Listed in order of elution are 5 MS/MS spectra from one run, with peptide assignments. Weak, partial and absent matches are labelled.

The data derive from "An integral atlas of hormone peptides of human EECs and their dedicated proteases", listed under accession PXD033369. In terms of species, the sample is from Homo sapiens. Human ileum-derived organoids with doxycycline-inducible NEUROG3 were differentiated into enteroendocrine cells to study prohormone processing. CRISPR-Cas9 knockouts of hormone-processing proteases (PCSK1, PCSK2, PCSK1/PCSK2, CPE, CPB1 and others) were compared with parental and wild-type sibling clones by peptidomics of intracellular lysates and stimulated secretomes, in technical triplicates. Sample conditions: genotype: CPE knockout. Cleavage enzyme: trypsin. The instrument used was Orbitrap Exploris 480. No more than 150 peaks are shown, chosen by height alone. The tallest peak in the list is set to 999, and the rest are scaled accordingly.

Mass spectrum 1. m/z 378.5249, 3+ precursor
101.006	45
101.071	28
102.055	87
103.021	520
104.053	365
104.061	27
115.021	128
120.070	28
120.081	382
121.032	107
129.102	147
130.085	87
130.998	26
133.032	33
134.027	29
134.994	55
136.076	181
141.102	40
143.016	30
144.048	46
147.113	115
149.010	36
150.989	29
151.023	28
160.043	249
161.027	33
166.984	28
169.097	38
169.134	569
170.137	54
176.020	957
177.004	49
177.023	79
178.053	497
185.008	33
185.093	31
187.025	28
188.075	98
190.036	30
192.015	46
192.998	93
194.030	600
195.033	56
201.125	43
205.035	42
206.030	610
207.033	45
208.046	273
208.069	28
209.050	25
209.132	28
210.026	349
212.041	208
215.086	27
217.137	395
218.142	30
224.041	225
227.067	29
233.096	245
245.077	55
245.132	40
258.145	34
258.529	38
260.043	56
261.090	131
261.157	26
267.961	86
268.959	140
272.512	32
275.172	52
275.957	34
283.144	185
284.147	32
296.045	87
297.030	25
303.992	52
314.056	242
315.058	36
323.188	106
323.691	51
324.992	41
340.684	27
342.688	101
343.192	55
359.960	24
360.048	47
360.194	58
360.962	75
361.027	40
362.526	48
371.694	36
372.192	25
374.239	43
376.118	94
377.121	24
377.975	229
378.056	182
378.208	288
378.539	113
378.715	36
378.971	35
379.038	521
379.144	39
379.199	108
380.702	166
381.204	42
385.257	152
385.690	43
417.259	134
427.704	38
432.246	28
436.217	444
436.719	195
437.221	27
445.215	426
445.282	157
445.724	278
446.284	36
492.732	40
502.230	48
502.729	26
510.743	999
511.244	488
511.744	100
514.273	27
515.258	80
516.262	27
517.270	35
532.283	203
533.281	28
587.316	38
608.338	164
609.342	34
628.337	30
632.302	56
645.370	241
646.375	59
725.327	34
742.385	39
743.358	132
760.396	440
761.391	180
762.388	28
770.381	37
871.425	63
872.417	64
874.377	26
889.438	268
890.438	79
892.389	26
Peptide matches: {"LMEDLDRNK": "firm, 99%"}
Chemical formula: C46H80N14O17S | Matched intensity: 31% | Taxon: Homo sapiens
Peak labels:
| m/z | ion |
|---|---|
| 147.113 | y1 |
| 261.157 | y2 |
| 417.259 | y3 |
| 209.132 | y3++ |
| 532.283 | y4 |
| 645.370 | y5 |
| 323.188 | y5++ |
| 760.396 | y6 |
| 380.702 | y6++ |
| 889.438 | y7 |
| 510.743 | y8++ |
| 245.132 | b2 |
| 129.102 | y1-H2O |
| 130.085 | y1-NH3 |
| 514.273 | y4-H2O |
| 515.258 | y4-NH3 |
| 628.337 | y5-NH3 |
| 742.385 | y6-H2O |
| 371.694 | y6-H2O++ |
| 871.425 | y7-H2O |
| 872.417 | y7-NH3 |
| 436.217 | y7-H2O++ |
| 502.230 | y8-NH3++ |
| 217.137 | a2 |
| 376.118 | int MED |
| 102.055 | immonium E |
| 104.053 | immonium M |
| 218.142 | a2 iso1 |
| 323.691 | y5++ iso1 |
| 372.192 | y6-H2O++ iso1 |
| 377.121 | int MED iso1 |
| 381.204 | y6++ iso1 |
| 436.719 | y7-H2O++ iso1 |
| 437.221 | y7-H2O++ iso2 |
| 502.729 | y8-NH3++ iso1 |
| 511.244 | y8++ iso1 |
| 511.744 | y8++ iso2 |
| 516.262 | y4-NH3 iso1 |
| 646.375 | y5 iso1 |
| 890.438 | y7 iso1 |

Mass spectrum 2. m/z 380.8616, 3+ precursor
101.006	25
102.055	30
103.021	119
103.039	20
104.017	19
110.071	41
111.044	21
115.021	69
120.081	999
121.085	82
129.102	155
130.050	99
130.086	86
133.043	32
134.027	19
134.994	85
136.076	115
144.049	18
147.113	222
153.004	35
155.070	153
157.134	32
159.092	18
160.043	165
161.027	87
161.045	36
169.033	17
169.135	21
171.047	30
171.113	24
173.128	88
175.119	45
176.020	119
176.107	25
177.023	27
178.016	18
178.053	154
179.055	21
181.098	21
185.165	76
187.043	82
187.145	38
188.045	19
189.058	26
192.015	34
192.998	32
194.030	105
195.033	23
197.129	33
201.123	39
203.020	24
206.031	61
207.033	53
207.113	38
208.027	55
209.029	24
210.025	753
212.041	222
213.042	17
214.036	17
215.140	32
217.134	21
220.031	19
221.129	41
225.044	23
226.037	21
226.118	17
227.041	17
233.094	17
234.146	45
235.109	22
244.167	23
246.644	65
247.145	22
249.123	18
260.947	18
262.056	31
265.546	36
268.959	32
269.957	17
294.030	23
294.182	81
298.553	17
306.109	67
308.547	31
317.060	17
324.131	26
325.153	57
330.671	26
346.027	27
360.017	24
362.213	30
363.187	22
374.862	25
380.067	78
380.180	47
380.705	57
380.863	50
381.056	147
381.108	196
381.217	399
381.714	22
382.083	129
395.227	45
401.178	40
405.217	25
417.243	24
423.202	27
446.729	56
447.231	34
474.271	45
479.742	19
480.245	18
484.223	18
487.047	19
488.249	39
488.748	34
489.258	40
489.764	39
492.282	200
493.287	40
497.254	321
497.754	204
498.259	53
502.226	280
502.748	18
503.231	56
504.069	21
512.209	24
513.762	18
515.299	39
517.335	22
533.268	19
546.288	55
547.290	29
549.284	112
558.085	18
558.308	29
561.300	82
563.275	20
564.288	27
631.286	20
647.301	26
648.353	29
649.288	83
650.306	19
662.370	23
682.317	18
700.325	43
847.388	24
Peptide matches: {"FTREDPTFK": "firm, 99%"}
Chemical formula: C52H77N13O16 | Matched intensity: 36% | Taxon: Homo sapiens
Peak labels:
| m/z | ion |
|---|---|
| 147.113 | y1 |
| 294.182 | y2 |
| 395.227 | y3 |
| 492.282 | y4 |
| 246.644 | y4++ |
| 446.729 | y7++ |
| 497.254 | y8++ |
| 249.123 | b2 |
| 405.217 | b3 |
| 649.288 | b5 |
| 325.153 | b5++ |
| 847.388 | b7 |
| 129.102 | y1-H2O |
| 130.086 | y1-NH3 |
| 474.271 | y4-H2O |
| 488.249 | y8-H2O++ |
| 631.286 | b5-H2O |
| 221.129 | a2 |
| 374.862 | p-H2O+++ |
| 380.863 | p+++ |
| 401.178 | int RED |
| 502.226 | int TRED |
| 102.055 | immonium E |
| 120.081 | immonium F |
| 121.085 | immonium F iso1 |
| 247.145 | y4++ iso1 |
| 447.231 | y7++ iso1 |
| 488.748 | y8-H2O++ iso1 |
| 493.287 | y4 iso1 |
| 497.754 | y8++ iso1 |
| 498.259 | y8++ iso2 |
| 503.231 | int TRED iso1 |

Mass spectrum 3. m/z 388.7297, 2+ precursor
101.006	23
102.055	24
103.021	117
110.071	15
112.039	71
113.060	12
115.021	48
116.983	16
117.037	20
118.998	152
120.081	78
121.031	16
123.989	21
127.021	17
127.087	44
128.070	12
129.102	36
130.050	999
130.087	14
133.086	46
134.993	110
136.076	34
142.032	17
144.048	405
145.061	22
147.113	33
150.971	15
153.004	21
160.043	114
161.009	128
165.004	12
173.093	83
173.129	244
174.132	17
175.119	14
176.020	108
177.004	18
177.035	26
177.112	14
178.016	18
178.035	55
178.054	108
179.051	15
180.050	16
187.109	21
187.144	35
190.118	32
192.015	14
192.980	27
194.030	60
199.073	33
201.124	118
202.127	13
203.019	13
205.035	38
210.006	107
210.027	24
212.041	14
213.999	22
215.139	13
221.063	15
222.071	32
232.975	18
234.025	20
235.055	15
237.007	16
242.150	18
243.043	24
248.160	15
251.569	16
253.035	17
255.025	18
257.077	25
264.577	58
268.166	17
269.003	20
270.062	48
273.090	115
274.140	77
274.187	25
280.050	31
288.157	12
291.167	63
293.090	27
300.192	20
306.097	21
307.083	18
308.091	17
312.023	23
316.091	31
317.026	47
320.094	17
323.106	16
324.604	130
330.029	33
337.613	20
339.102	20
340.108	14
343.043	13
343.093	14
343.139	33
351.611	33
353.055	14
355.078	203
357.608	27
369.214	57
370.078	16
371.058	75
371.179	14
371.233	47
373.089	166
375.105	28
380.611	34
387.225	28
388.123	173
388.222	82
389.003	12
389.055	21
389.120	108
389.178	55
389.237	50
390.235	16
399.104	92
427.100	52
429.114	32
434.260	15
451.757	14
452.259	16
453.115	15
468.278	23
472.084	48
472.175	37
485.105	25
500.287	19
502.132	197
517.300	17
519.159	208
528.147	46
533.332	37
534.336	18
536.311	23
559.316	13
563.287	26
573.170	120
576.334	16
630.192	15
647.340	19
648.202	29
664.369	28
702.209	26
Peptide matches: {"TVVKSDK": "fair, 75%"}
Peak labels:
| m/z | ion |
|---|---|
| 147.113 | y1 |
| 576.334 | y5 |
| 201.124 | b2 |
| 300.192 | b3 |
| 129.102 | y1-H2O |
| 130.087 | y1-NH3 |
| 559.316 | y5-NH3 |
| 173.129 | a2 |
| 174.132 | a2 iso1 |
| 202.127 | b2 iso1 |

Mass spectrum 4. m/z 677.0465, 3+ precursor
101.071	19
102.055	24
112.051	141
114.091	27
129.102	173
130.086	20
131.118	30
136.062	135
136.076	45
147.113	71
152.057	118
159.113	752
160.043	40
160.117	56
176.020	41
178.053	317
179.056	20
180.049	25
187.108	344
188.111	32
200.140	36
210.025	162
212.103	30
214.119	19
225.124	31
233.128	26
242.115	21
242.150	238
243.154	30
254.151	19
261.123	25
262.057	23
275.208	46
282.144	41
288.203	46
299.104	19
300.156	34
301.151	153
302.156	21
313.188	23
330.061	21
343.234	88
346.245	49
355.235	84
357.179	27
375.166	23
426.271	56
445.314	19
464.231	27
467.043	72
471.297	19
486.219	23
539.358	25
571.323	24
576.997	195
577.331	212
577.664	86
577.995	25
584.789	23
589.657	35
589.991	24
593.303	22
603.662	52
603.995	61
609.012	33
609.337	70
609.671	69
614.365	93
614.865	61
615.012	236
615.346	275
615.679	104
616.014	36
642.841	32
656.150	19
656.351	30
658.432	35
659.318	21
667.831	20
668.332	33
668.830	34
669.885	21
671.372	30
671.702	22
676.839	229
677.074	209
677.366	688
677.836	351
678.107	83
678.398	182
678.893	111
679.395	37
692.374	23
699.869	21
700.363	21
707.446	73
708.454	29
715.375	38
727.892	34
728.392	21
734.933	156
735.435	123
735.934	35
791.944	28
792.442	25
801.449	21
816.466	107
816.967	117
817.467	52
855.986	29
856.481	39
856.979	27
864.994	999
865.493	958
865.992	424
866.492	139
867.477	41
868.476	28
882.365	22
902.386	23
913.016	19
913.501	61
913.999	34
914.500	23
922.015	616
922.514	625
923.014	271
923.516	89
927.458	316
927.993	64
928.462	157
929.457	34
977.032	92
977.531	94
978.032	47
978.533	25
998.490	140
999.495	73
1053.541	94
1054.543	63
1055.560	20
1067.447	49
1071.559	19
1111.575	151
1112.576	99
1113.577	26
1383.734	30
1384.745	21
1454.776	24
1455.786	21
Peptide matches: {"SVNPYLQGQRLDNVVAKK": "firm, 99%"}
Chemical formula: C89H149N27O27 | Matched intensity: 56% | Taxon: Homo sapiens
Peak labels:
| m/z | ion |
|---|---|
| 147.113 | y1 |
| 275.208 | y2 |
| 346.245 | y3 |
| 445.314 | y4 |
| 658.432 | y6 |
| 614.365 | y11++ |
| 734.933 | y13++ |
| 816.466 | y14++ |
| 864.994 | y15++ |
| 576.997 | y15+++ |
| 922.015 | y16++ |
| 615.012 | y16+++ |
| 187.108 | b2 |
| 301.151 | b3 |
| 129.102 | y1-H2O |
| 130.086 | y1-NH3 |
| 669.885 | y12-NH3++ |
| 855.986 | y15-H2O++ |
| 856.481 | y15-NH3++ |
| 913.016 | y16-H2O++ |
| 913.501 | y16-NH3++ |
| 159.113 | a2 |
| 671.372 | p-NH3+++ |
| 200.140 | int AK |
| 212.103 | int NP |
| 214.119 | int VN |
| 233.128 | int PY-CO |
| 261.123 | int PY |
| 313.188 | int NVV |
| 375.166 | int NPY |
| 101.071 | immonium Q |
| 136.076 | immonium Y |
| 160.117 | a2 iso1 |
| 188.111 | b2 iso1 |
| 302.156 | b3 iso1 |
| 577.331 | y15+++ iso1 |
| 577.664 | y15+++ iso2 |
| 577.995 | y15+++ iso3 |
| 614.865 | y11++ iso1 |
| 615.346 | y16+++ iso1 |
| 615.679 | y16+++ iso2 |
| 616.014 | y16+++ iso3 |
| 671.702 | p-NH3+++ iso1 |
| 735.435 | y13++ iso1 |
| 735.934 | y13++ iso2 |
| 816.967 | y14++ iso1 |
| 817.467 | y14++ iso2 |
| 856.979 | y15-NH3++ iso1 |
| 865.493 | y15++ iso1 |
| 865.992 | y15++ iso2 |
| 866.492 | y15++ iso3 |
| 913.999 | y16-NH3++ iso1 |
| 914.500 | y16-NH3++ iso2 |
| 922.514 | y16++ iso1 |
| 923.014 | y16++ iso2 |
| 923.516 | y16++ iso3 |
Further peaks fit a co-eluting peptide: IQIAPDSGGLPER, 2+, precursor 676.87. Ions: b2 242.150, b3 355.235, b4 426.271, y5 571.323, y7 715.375, y9 927.458, y10 998.490, y11 1111.575

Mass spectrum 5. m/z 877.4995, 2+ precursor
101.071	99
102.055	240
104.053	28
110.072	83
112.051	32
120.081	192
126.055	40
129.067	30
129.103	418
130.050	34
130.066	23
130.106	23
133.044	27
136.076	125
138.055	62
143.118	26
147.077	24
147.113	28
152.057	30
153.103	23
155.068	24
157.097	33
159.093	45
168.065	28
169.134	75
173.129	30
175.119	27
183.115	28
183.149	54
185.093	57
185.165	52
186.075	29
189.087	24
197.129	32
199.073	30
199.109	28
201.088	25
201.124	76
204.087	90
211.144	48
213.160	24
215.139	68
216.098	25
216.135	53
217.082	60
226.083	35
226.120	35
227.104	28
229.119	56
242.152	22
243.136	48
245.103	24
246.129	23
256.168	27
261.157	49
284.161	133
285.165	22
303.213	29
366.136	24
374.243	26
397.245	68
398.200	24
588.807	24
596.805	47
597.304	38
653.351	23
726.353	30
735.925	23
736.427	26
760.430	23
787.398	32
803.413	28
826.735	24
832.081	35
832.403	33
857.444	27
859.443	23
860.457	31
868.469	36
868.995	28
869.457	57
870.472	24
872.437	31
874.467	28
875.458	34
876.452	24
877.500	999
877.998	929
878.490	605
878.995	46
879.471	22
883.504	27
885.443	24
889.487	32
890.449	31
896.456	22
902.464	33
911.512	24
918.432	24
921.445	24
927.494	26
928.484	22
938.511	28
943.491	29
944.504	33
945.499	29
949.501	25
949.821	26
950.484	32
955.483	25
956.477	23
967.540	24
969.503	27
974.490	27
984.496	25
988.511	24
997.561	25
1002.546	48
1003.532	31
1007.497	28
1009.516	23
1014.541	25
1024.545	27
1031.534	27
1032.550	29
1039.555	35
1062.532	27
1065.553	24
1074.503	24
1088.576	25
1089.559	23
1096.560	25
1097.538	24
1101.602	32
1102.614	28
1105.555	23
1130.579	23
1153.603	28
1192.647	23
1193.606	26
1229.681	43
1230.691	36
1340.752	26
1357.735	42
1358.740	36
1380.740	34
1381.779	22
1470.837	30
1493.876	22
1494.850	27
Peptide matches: {"[Acetyl]-AAVLQQVLERTELNK": "firm, 99%"}
Chemical formula: C76H132N22O25 | Matched intensity: 43% | Taxon: Homo sapiens
Peak labels:
| m/z | ion |
|---|---|
| 147.113 | y1 |
| 261.157 | y2 |
| 374.243 | y3 |
| 760.430 | y6 |
| 889.487 | y7 |
| 1002.546 | y8 |
| 1229.681 | y10 |
| 1357.735 | y11 |
| 1470.837 | y12 |
| 735.925 | y12++ |
| 185.093 | b2 |
| 284.161 | b3 |
| 397.245 | b4 |
| 653.351 | b6 |
| 1380.740 | b12 |
| 129.103 | y1-H2O |
| 872.437 | y7-NH3 |
| 157.097 | a2 |
| 256.168 | a3 |
| 868.995 | p-NH3++ |
| 877.500 | p++ |
| 101.071 | immonium Q |
| 102.055 | immonium E |
| 130.106 | y1-H2O iso1 |
| 285.165 | b3 iso1 |
| 736.427 | y12++ iso1 |
| 877.998 | p++ iso1 |
| 1230.691 | y10 iso1 |
| 1358.740 | y11 iso1 |